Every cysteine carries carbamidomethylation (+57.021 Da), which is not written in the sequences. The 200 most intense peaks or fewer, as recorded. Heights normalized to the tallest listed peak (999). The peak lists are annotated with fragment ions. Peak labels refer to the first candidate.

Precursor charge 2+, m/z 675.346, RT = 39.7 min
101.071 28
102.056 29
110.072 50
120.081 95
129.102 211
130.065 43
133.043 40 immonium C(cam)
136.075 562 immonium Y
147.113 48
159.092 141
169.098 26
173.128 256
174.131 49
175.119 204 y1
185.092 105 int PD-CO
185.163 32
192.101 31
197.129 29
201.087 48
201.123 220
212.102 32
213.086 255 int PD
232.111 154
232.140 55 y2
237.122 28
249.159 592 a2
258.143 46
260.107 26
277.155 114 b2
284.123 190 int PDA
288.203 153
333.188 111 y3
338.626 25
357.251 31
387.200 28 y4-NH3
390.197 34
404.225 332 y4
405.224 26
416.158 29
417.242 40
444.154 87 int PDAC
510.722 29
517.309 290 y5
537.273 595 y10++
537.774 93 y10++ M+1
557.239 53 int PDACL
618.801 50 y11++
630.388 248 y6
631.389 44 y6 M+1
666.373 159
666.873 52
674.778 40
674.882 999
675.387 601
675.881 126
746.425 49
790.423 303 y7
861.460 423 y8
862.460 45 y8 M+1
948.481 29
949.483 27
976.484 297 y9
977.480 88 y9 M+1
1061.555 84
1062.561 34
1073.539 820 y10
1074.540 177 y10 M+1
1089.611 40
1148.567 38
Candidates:
#1 IYPDACLIATGR | 0.99
PTMs: only the fixed ones | Intensity explained: 59% | Protein match: Pyruvate dehydrogenase complex subunit PDH-E3I (TGGT1_305980, S7UIE0) | Protein's organism: Toxoplasma gondii | Residues whose order the peaks leave open: none

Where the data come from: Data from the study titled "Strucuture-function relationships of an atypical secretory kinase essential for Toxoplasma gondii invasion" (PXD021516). The analysed material came from Toxoplasma gondii GT1. Protease: trypsin. Measured on Q Exactive Plus.